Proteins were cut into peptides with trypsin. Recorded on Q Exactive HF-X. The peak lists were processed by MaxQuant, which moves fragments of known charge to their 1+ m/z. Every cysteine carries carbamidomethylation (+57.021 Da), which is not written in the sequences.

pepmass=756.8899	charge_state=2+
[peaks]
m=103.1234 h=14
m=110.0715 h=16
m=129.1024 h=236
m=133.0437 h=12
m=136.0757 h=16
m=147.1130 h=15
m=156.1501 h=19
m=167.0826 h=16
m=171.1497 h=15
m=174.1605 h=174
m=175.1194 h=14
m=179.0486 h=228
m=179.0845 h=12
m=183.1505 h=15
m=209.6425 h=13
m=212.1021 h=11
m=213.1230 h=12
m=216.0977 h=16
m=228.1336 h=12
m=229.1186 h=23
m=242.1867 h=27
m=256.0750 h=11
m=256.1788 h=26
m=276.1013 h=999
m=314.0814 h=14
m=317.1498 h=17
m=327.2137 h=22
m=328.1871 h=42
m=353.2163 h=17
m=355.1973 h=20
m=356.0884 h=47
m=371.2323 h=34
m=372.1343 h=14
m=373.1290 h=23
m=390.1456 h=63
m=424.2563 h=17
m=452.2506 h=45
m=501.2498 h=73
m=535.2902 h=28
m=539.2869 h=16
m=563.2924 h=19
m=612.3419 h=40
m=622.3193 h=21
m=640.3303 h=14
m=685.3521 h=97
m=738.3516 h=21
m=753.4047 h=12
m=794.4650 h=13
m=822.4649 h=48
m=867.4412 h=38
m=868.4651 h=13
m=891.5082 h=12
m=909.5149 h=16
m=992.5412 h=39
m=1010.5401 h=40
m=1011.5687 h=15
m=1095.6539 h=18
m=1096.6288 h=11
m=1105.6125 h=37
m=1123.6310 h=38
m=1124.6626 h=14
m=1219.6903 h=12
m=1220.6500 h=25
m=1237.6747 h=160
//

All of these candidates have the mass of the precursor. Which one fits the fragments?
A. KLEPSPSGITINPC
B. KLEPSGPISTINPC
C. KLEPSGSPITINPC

B

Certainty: 99%
What each peak is: immonium C(cam) 133.0437, y1 179.0486, NP internal 212.1021, IN internal 228.1336, b2 242.1867, y2 276.1013, b3-H2O 353.2163, b7^2 355.1973, b3 371.2323, y3-H2O 372.1343, y3 390.1456, PSGPI internal 452.2506, b6 612.3419, b8 822.4649, b9-H2O 891.5082, b9 909.5149, b10-H2O 992.5412, b10 1010.5401, b11-H2O 1105.6125, b11 1123.6310, b12-H2O 1219.6903, b12-NH3 1220.6500, b12 1237.6747